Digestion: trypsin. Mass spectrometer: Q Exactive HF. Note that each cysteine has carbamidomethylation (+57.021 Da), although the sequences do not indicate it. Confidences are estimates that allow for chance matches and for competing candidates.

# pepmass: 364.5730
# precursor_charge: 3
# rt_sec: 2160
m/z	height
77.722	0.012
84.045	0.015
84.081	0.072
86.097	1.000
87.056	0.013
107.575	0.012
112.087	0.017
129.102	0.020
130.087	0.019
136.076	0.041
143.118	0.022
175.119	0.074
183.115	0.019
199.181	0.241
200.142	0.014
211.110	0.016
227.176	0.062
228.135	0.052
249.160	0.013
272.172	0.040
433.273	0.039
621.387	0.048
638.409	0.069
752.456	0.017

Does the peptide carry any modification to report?
Nope.

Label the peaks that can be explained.
imm(L/I) 86.097
imm(N) 87.056
imm(R-NH3) 112.087
y1 175.119
a2 199.181
b2 227.176
internal LN 228.135
y2 272.172
y7^2+ 433.273
y5-NH3 621.387
y5 638.409
y6 752.456

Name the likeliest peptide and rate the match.
LLLNPIRPR, probability 0.99

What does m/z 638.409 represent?
m/z 638.409 is labelled y5, which refers to the last 5 residues (PIRPR), charge 1+.

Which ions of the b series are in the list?
b2.

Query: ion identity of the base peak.
m/z: 86.097 | Ion: imm(L/I) | Description: the immonium ion of leucine or isoleucine